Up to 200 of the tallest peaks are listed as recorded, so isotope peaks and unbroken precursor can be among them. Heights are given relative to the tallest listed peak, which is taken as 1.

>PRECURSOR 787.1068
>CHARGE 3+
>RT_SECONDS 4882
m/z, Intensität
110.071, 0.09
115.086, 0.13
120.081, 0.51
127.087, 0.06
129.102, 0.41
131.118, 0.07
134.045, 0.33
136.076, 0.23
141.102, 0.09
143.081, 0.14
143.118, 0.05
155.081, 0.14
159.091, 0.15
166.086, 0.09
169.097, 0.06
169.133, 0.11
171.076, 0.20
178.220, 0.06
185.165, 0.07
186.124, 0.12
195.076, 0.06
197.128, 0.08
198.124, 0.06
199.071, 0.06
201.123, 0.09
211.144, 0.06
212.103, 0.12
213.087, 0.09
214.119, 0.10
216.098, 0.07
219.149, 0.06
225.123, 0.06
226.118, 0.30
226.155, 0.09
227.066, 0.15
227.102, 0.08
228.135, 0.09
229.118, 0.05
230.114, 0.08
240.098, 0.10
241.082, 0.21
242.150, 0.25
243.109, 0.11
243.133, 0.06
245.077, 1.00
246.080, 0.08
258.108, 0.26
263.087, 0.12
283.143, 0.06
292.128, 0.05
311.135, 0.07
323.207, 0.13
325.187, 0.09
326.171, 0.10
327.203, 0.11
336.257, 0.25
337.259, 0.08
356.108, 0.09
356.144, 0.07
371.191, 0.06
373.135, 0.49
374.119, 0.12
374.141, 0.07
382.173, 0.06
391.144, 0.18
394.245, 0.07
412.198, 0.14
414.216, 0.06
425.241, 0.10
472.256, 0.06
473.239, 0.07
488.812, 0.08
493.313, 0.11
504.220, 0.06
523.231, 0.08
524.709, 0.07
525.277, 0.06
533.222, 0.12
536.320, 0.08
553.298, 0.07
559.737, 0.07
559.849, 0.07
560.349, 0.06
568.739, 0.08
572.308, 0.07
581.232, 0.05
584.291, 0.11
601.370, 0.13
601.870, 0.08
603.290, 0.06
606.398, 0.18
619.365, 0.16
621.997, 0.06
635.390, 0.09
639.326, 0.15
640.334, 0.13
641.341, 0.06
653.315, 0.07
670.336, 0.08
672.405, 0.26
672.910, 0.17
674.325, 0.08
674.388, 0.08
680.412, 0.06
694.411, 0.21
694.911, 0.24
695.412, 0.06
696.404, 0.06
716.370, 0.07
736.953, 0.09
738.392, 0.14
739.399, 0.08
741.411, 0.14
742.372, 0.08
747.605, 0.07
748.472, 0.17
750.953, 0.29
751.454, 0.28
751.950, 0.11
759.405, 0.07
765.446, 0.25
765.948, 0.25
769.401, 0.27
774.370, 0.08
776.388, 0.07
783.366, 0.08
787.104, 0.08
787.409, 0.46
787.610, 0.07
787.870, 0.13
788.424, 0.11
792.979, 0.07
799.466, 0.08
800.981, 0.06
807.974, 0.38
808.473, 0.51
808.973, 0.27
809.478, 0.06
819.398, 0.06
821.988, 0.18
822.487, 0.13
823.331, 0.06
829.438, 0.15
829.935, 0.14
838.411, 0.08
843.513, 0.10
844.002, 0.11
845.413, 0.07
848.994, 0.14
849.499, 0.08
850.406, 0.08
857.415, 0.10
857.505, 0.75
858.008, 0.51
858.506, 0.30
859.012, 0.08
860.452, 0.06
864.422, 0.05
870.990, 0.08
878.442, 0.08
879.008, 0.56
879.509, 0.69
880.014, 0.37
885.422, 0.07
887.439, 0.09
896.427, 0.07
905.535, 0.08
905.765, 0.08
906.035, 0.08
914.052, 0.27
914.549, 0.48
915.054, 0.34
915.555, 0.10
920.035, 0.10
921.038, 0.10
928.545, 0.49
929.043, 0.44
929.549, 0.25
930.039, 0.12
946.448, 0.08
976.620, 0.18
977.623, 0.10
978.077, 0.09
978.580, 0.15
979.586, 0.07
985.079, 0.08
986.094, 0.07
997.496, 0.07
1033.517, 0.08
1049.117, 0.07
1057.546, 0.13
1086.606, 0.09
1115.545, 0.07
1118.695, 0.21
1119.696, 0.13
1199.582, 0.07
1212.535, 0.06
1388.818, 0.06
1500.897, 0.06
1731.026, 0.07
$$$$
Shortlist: {"AAPPKAVLKLEPQWINVLQED": 0.99}
Modified residues: none; Precursor mass error: +1.6 ppm; Explained intensity: 33%; Backbone bonds with an ion: 13 of 20; Precursor neutral mass: 2358.299 Da; Residues the ladder does not order: P3-A6, K9-E11, P12-Q13
Fragment assignments: a2 115.086 | y1 134.045 | b2 143.081 | imm. W 159.091 | y2-18 245.077 | y2-18 13C 246.080 | y2 263.087 | internal PPK 323.207 | internal INV 327.203 | internal LQE 371.191 | y3-18 373.135 | y3-17 374.119 | y3-18 13C 374.141 | y3 391.144 | internal APPK 394.245 | internal PQW 412.198 | internal WIN 414.216 | internal PPKAV 493.313 | b6 536.320 | b11^2 559.849 | b11^2 13C 560.349 | internal PPKAVL 606.398 | b7 635.390 | internal PQWIN 639.326 | b13^2 672.405 | b13^2 13C 672.910 | internal PQWINV 738.392 | internal PQWINV 13C 739.399 | b8 748.472 | b14^2 765.446 | b14^2 13C 765.948 | parent^3 787.104 | b15^2 821.988 | b15^2 13C 822.487 | b16^2 879.008 | b16^2 13C 879.509 | b16^2 13C2 880.014 | b17-17^2 920.035 | b17^2 928.545 | b17^2 13C 929.043 | b17^2 13C2 929.549 | b18^2 985.079 | b19^2 1049.117 | b11 1118.695 | b11 13C 1119.696

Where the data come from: The biological material was derived from Homo sapiens. The sample: extract: HLA-I bound peptides (immunoprecipitation). There was no protease digestion in this experiment. Setup: Orbitrap Fusion Lumos, HCD.